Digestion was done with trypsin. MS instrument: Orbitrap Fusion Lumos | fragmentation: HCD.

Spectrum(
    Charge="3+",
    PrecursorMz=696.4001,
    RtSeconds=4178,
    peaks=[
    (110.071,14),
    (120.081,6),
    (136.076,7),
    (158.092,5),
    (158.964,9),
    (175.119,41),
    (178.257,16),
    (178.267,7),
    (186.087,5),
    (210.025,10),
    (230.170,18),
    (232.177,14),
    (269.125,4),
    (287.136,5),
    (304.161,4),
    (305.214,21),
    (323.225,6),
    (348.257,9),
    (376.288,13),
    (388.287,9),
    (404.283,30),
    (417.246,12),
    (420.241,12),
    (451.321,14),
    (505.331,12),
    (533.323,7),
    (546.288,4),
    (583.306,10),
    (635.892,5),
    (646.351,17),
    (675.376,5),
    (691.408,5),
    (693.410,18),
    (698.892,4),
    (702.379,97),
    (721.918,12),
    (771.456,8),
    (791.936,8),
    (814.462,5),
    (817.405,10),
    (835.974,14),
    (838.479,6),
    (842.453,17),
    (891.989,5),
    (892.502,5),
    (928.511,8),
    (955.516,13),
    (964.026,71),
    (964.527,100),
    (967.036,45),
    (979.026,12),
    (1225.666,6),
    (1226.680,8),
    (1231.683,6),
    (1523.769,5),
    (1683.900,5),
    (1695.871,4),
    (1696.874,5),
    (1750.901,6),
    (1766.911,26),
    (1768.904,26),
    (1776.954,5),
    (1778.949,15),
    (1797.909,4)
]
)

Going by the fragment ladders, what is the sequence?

The precursor has m/z 696.4001 and charge 3+, which gives a neutral mass of 2086.178 Da.

y ladder as read from the C-terminus, with water plus a proton (19.018) as the base:
y1 175.119: +156.101 = R
y2 304.161: +129.042 = E
y3 417.246: +113.085 = L/I
y4 546.288: +129.042 = E
y 702.379: +156.091 = possibly R, or G + V (order not shown)
y 817.405: +115.026 = D
y 1683.900: +866.495 = an unread stretch
End of the y ladder to MH+: 403.29 = V with the terminal +304.21

b ladder, read from the N-terminal end, beginning with a proton (1.007):
b1 404.283: +403.276 = V with the terminal +304.21
b2 505.331: +101.048 = T
b3 691.408: +186.077 = W
b4 838.479: +147.071 = F

Across the two ladders, b 838.479 to the complement of y 817.405: 432.31 = K(+304.21)

Putting the steps together: (+304.21)-VTWFK(+304.21)D[156.091]ELER. This is not a full sequence. Each L may be isoleucine.

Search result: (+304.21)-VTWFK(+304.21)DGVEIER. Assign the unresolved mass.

GV accounts for the 156.091 gap (calc. 156.090).
The whole peptide comes to 2086.171 Da, against 2086.178 measured.

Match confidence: 99%
Ions assigned:
120.081,immonium F
158.092,y1-NH3
175.119,y1
287.136,y2-NH3
304.161,y2
305.214,intact tag
376.288,a1
404.283,b1
417.246,y3
505.331,b2
546.288,y4
635.892,b5++
691.408,b3
693.410,b6++
698.892,y9++
702.379,y6
721.918,b7++
771.456,b8++
791.936,y10++
817.405,y7
835.974,b9++
838.479,b4
842.453,y11++
1683.900,y11